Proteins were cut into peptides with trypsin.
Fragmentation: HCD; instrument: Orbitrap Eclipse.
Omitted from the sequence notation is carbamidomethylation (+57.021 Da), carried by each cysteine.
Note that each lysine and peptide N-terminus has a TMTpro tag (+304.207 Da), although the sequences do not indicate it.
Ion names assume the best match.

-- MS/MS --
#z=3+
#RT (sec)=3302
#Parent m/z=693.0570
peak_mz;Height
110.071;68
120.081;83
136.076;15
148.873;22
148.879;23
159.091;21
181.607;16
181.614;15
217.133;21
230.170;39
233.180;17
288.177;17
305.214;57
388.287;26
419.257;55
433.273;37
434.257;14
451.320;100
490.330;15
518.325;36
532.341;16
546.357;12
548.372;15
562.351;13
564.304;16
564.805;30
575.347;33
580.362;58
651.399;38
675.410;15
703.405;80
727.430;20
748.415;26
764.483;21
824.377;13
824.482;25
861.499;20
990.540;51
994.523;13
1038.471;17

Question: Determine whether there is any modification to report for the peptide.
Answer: The answer is no.

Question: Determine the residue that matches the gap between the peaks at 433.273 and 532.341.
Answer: The gap comes to 99.068. The residue that fits is valine (V), residue mass 99.068.

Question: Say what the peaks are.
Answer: y1 at 451.32 | y2 at 580.36 | y3 at 651.40 | y4 at 764.48 | b1 at 433.27 | b2 at 532.34 | b4 at 748.42 | b5 at 861.50 | b6 at 990.54 | b7^2+ at 564.30 | y2-18 at 562.35 | immonium H at 110.07 | immonium W at 159.09 | intact tag at 305.21

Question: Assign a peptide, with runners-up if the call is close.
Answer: QVSELEHWIAEK
Estimated confidence: confident

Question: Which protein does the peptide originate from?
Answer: Spectrin beta chain, non-erythrocytic 4 (SPTBN4, Q9H254), residues 1735 to 1746.

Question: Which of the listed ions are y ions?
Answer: y1, y2, y3 and y4.

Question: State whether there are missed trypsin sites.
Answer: None.

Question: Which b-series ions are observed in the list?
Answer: b1, b2, b4, b5, b6 and b7.